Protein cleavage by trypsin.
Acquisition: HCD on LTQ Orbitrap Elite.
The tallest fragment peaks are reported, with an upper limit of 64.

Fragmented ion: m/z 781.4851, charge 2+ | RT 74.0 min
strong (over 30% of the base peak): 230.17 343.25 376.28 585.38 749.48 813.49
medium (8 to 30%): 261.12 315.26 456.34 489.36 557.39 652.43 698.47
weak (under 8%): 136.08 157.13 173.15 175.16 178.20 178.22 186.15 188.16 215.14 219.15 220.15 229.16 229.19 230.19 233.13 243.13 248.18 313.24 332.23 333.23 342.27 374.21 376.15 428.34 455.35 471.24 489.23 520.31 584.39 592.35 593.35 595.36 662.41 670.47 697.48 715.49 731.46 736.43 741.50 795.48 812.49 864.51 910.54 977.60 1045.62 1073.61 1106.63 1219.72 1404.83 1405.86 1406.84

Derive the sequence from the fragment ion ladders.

Given a precursor m/z of 781.4851 and a charge of 2+, the neutral mass equals 1560.956 Da.

y ions, from the C-terminus, starting at water plus a proton (19.018):
y1 376.28: +357.26 = K(+229.16)
y2 489.36: +113.08 = L/I
y3 652.43: +163.07 = Y
y4 749.48: +97.05 = P
y5 864.51: +115.03 = D
y7 1106.63: +242.12 = a gap, perhaps E + L/I, or N + Q
y8 1219.72: +113.09 = L/I
Remaining mass between the last y ion and MH+: 342.24 = L/I with the terminal +229.16

In the b series, reading runs from the N-terminus and begins at a proton (1.007):
b1 343.25: +342.24 = L/I with the terminal +229.16
b2 456.34: +113.09 = L/I
b3 585.38: +129.04 = E
b4 698.47: +113.09 = L/I
b5 813.49: +115.02 = D
b6 910.54: +97.05 = P
b7 1073.61: +163.07 = Y
Mass difference, last b ion to MH+ minus H2O: 470.34 = a gap, perhaps K(+229.16) + L/I

Peptide match [TMT6plex]-LLEIDPYLK[TMT6plex]; calc. mass 1560.953 Da. Note that the steps do not separate L from I.

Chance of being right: 0.99
Ion assignments: y_1 = 376.28 | y_2 = 489.36 | y_3 = 652.43 | y_4 = 749.48 | y_5 = 864.51 | y_7 = 1106.63 | y_8 = 1219.72 | b_1 = 343.25 | b_2 = 456.34 | b_3 = 585.38 | b_4 = 698.47 | b_5 = 813.49 | b_6 = 910.54 | b_7 = 1073.61 | y_4-18 = 731.46 | b_5-18 = 795.48 | a_1 = 315.26 | a_2 = 428.34 | a_3 = 557.39 | a_4 = 670.47 | a_7 = 1045.62 | internal-LE-28 = 215.14 | internal-PY-28 = 233.13 | internal-LE = 243.13 | internal-PY = 261.12 | internal-PYL = 374.21 | internal-LEID = 471.24 | imm. Y = 136.08 | cleaved tag = 230.17